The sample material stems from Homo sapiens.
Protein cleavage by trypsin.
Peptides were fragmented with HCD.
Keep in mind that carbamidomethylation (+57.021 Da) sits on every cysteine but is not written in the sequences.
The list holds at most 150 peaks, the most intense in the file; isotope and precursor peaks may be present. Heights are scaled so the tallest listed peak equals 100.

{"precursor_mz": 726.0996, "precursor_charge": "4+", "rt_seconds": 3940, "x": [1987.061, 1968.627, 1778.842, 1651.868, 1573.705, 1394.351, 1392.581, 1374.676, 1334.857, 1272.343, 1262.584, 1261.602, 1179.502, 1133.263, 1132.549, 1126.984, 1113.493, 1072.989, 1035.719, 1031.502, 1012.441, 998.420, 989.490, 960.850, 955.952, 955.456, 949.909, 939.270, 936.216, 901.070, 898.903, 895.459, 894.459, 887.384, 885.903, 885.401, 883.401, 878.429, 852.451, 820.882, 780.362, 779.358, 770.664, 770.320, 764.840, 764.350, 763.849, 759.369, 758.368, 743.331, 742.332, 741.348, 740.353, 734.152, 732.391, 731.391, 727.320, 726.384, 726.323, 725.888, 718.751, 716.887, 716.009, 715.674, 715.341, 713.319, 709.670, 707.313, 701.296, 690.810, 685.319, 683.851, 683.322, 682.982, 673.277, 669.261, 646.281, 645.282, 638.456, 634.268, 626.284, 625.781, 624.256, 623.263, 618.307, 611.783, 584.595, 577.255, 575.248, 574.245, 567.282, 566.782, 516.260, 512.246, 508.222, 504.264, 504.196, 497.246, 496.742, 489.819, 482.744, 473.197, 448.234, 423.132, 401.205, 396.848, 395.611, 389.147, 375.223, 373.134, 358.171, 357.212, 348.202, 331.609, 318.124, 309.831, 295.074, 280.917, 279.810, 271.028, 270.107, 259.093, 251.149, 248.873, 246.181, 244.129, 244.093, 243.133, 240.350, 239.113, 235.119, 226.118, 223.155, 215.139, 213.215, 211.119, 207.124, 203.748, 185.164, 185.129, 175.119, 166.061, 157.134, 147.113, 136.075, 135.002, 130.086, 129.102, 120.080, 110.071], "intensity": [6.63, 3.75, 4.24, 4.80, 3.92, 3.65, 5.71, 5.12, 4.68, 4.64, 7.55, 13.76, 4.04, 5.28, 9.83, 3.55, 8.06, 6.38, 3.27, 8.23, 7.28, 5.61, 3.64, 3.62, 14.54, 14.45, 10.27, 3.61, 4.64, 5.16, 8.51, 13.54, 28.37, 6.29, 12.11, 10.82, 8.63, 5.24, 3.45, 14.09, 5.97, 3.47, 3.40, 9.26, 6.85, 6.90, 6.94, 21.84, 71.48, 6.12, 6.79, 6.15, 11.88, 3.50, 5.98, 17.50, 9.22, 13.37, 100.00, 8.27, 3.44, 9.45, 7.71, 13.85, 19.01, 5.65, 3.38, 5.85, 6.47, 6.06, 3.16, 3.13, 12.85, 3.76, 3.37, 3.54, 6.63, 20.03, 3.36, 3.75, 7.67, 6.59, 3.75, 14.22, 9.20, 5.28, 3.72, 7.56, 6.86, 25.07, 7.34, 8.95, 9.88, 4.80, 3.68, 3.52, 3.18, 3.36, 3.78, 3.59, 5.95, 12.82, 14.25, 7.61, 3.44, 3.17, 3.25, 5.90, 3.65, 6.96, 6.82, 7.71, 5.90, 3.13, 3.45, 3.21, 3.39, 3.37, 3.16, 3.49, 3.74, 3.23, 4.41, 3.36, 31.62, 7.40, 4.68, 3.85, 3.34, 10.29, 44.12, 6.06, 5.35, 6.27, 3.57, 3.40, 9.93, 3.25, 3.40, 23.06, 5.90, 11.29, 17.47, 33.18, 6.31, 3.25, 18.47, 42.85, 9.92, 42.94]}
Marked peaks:
* 110.071 = imm. H
* 120.080 = imm. F
* 129.102 = y1-H2O
* 130.086 = y1-NH3
* 136.075 = imm. Y
* 147.113 = y1
* 157.134 = a2
* 185.129 = b2
* 207.124 = int. PH-CO
* 211.119 = int. TH-CO
* 215.139 = int. IE-CO
* 223.155 = int. HL-CO
* 235.119 = int. PH
* 239.113 = int. TH
* 243.133 = int. IE
* 244.093 = int. NE
* 244.129 = int. DK
* 246.181 = y2
* 251.149 = int. HL
* 259.093 = int. EQ(+0.98)
* 348.202 = int. PHL
* 357.212 = y3-H2O
* 358.171 = int. DKN
* 373.134 = int. NEQ(+0.98)
* 375.223 = y3
* 389.147 = int. LCD
* 401.205 = b4
* 423.132 = int. CDF
* 473.197 = int. DKND
* 496.742 = b9++
* 497.246 = b9++ 13C
* 504.264 = y4
* 516.260 = y8++
* 566.782 = y9++
* 567.282 = y9++ 13C
* 618.307 = y5
* 623.263 = int. PHLCD
* 682.982 = y16+++
* 690.810 = b12++
* 715.341 = y17+++
* 715.674 = y17+++ 13C
* 716.009 = y17+++ 13C2
* 731.391 = y6
* 732.391 = y6 13C
* 740.353 = b7-H2O
* 758.368 = b7
* 759.369 = b7 13C
* 820.882 = b14++
* 885.401 = b15++
* 885.903 = b15++ 13C
* 894.459 = y7
* 895.459 = y7 13C
* 898.903 = y14++
* 955.456 = y15++
* 955.952 = y15++ 13C
* 1031.502 = y8
* 1132.549 = y9
* 1261.602 = y10
* 1374.676 = y11
Candidates, best first:
1. LATDKNDPHLCDFIETHYLNEQ(+0.98)VK [probable]
2. LATDKNDPHLCDFIETHYLN(+0.98)EQVK [outside chance]
The site of the modification is ambiguous.
Modified residues: deamidation on Q22 | Formula: C127H193N33O43S | Mass error: +1.5 ppm | Intensity explained: 56% | Backbone bonds with an ion: 18 of 23 | Protein's organism: Homo sapiens | Precursor neutral mass: 2900.369 Da | Order not shown by the fragments: L1-A2, T3-D4, K5-D7, C11-D12